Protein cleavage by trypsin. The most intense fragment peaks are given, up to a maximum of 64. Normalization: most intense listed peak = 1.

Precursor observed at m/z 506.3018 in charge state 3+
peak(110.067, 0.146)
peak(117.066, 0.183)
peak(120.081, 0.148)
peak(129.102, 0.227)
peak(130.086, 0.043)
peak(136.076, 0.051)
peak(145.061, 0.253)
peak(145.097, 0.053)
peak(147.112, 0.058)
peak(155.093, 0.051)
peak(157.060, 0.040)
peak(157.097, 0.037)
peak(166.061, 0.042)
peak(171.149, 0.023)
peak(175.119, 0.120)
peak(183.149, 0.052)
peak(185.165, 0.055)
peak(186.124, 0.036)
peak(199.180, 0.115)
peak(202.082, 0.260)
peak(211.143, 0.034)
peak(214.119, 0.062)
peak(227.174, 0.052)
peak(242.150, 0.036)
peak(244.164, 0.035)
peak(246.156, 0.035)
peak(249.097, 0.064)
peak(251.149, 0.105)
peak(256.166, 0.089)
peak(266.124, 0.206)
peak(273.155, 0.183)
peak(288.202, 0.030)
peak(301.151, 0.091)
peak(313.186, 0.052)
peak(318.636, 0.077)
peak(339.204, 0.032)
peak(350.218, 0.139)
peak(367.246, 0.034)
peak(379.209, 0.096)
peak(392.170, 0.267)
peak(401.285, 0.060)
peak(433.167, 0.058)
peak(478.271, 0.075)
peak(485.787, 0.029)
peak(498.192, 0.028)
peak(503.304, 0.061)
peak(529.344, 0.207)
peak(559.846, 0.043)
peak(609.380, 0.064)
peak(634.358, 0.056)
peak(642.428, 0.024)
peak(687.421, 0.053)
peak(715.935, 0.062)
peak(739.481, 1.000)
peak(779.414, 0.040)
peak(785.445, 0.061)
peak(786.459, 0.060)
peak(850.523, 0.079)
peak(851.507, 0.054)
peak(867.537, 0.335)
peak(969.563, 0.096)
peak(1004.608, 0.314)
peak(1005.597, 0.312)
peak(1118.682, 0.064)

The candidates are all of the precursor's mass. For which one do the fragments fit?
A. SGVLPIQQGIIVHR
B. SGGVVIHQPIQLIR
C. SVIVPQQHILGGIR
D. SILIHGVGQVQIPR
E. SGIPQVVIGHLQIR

B, which is SGGVVIHQPIQLIR.

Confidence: confident
Peak identities:
mz,ion
117.066,a2+
129.102,int. GV-CO
145.061,b2+
157.097,int. GV
175.119,y1+
183.149,int. PI-CO
199.180,int. LI-CO
202.082,b3+
211.143,int. PI
214.119,int. GGV
227.174,int. LI
242.150,int. IQ
251.149,int. IH
256.166,int. GVV
266.124,int. HQ
273.155,a4+
288.202,y2+
301.151,b4+
313.186,int. GGVV
339.204,int. QPI
350.218,int. VIH
379.209,int. IHQ
401.285,y3+
529.344,y4+
642.428,y5+
739.481,y6+
867.537,y7+
1004.608,y8+